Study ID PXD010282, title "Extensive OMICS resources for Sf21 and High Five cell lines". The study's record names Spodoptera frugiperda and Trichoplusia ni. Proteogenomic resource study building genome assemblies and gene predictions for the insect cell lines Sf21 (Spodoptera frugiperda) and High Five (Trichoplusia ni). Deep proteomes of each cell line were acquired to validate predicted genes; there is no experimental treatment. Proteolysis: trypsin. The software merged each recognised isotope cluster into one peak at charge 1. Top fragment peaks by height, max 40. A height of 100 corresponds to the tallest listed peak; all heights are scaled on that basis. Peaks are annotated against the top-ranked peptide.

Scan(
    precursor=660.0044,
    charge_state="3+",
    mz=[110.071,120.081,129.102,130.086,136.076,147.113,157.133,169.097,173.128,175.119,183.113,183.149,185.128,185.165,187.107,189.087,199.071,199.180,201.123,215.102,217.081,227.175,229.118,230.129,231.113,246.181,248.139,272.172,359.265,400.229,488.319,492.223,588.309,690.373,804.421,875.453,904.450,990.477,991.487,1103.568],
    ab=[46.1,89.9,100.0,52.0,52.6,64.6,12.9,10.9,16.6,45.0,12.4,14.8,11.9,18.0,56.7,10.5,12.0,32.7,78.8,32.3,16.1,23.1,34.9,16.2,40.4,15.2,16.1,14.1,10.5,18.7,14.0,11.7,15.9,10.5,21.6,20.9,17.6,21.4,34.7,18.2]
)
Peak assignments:
120.081 Imm-F
129.102 y_1-H2O
130.086 y_1-NH3
136.076 Imm-Y
147.113 y_1
246.181 y_2
248.139 a_2
359.265 y_3
Possible sequences: {"QFSEM(ox)YADKFKIDLVK": "toss-up, 60%"}